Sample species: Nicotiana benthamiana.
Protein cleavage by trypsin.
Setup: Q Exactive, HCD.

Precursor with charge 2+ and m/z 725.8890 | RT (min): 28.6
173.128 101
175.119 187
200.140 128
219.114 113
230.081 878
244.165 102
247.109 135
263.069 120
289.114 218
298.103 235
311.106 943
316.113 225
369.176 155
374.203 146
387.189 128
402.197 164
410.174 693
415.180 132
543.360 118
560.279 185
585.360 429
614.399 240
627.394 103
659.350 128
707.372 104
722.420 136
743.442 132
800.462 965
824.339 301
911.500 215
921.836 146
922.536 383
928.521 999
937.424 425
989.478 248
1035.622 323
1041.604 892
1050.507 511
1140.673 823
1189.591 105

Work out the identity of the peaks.
175.119  y1
543.360  y5
614.399  y6
743.442  y7
800.462  y8
928.521  y9
1041.604  y10
1140.673  y11
311.106  b2
410.174  b3
911.500  y9-NH3
247.109  b2-CH4SO

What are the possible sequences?
YM(+15.99)VLQGEAGVVIR, probability 99%
Likely also present: EADVISLHPILDK [z=2] - b3 316.113, b4 415.180, y5 585.360, y6 722.420, y8 922.536, y9 1035.622